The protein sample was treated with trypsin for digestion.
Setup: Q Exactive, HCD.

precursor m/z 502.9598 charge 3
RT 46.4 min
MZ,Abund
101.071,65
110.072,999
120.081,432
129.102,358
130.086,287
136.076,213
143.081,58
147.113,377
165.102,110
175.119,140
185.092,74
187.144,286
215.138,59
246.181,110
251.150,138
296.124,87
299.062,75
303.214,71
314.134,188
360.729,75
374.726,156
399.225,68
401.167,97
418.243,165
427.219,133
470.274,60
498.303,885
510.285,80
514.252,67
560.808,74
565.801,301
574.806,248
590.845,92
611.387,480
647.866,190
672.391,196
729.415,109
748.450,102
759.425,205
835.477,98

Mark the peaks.
mz,ion
147.113,y1 +K
246.181,y2 +V
672.391,y6
759.425,y7 +S
498.303,b4
611.387,b5 +L
748.450,b6 +H
374.726,b6^2
835.477,b7 +S
418.243,b7^2
510.285,b9^2 +PS
574.806,b10^2 +E
129.102,y1-H2O
130.086,y1-NH3
565.801,b10-H2O^2
185.092,SP internal
251.150,LH internal
296.124,PSE-H2O internal
314.134,PSE internal
401.167,SPSE internal
427.219,PSEI internal
110.072,immonium H

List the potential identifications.
RIIDLHSPSEIVK
ID confidence: 99%

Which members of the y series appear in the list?
y1, y2, y6 and y7.